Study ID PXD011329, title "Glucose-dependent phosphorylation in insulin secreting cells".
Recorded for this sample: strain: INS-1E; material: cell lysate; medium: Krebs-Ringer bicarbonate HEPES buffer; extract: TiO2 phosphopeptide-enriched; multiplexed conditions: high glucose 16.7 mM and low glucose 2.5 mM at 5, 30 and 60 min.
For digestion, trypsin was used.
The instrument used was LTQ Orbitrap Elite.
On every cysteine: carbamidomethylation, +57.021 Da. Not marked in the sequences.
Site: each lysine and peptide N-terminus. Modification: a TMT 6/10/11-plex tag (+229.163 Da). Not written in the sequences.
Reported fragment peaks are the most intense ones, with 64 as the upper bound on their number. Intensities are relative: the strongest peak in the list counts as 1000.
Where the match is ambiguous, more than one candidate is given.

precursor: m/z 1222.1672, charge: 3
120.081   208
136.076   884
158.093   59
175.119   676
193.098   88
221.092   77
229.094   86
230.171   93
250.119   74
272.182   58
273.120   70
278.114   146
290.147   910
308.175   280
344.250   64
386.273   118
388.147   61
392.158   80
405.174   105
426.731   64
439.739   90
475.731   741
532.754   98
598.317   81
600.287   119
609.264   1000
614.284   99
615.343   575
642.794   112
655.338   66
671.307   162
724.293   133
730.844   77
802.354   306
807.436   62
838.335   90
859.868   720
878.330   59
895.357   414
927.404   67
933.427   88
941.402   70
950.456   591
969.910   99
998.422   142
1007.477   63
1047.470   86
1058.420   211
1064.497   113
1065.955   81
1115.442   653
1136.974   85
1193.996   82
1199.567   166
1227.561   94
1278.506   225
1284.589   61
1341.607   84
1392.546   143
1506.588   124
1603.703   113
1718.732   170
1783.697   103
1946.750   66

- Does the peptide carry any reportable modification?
  No reportable modification.

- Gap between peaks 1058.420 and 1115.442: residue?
  Gap of 57.022 observed, consistent with residue mass 57.021 for glycine (G).

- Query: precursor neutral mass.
  The calculation (m/z − 1.00728) × 3 returns 3663.480 Da.

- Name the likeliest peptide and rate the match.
  1) RGGDGYDGGYGGFDDYGGYNNYGYGNDGFDDR 99%

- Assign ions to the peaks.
  y5+	609.264
y2+	290.147
imm. Y	136.076
b7++	475.731
b15++	859.868
y1+	175.119
y10+	1115.442
b7+	950.456
b4+	615.343
y8+	895.357
b14++	802.354
b4++	308.175
y11+	1278.506
y9+	1058.420
imm. F	120.081
b15+	1718.732
a10+	1199.567
b12++	671.307
int(YN)	278.114
y12+	1392.546
b18++	998.422
y6+	724.293
y13+	1506.588
b1+	386.273
b9+	1064.497
b14+	1603.703
b11++	642.794
y3+	405.174
y16+	1783.697
b17++	969.910
b10++	614.284
b9++	532.754
b10+	1227.561
tag ion	230.171
y7+	838.335
int(GY-CO)	193.098
b7-NH3+	933.427
int(NN)	229.094
b9-NH3+	1047.470
b20++	1136.974
b12+	1341.607
b21++	1193.996
b4-NH3+	598.317
int(YNN)	392.158
int(GY)	221.092
int(YN-CO)	250.119
y2-NH3+	273.120
b16++	941.402
y17+	1946.750
b5-NH3+	655.338
b8+	1007.477
b11+	1284.589
y3-NH3+	388.147
y8-NH3+	878.330
y1-NH3+	158.093

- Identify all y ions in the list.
  y1, y2, y3, y5, y6, y7, y8, y9, y10, y11, y12, y13, y16 and y17.

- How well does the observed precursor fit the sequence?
  Taking 1222.1631 as the calculated m/z, the error equals +3.4 ppm.

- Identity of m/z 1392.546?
  For m/z 1392.546, the assignment is y12+: the last 12 residues (NYGYGNDGFDDR), charge 1+.